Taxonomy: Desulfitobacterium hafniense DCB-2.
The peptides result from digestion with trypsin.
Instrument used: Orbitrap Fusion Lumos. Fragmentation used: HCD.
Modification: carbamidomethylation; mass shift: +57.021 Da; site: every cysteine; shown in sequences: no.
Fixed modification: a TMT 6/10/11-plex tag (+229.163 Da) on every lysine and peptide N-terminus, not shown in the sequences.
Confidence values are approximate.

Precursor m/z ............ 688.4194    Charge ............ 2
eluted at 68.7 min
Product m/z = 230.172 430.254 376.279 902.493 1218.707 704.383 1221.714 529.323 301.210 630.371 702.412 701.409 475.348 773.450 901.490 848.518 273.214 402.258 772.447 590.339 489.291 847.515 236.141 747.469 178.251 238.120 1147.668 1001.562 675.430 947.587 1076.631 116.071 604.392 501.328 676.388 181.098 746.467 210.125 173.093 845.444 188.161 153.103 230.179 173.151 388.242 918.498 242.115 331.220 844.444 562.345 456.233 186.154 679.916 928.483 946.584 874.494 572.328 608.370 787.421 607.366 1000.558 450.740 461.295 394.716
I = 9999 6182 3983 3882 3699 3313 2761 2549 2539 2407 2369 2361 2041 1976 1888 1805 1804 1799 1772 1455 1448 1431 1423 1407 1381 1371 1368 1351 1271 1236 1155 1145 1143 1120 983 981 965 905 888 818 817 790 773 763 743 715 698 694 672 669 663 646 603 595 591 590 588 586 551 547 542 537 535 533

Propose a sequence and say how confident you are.
AEVTAAQ(+0.98)VK
Conf.: 0.99
Lower-ranked matches: n/a

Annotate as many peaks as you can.
230.17 is tag ion; 273.21 is a1; 301.21 is b1; 376.28 is y1; 402.26 is a2; 430.25 is b2; 475.35 is y2; 501.33 is a3; 529.32 is b3; 604.39 is y3; 630.37 is b4; 675.43 is y4; 701.41 is b5; 746.47 is y5; 772.45 is b6; 847.52 is y6; 901.49 is b7; 946.58 is y7; 1000.56 is b8

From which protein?
Elongation factor Ts (tsf, B8FRG4), residues 2 to 10.

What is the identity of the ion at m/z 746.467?
For m/z 746.467, the assignment is y5: the last 5 residues (AAQVK), charge 1+.

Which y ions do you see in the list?
y1, y2, y3, y4, y5, y6 and y7.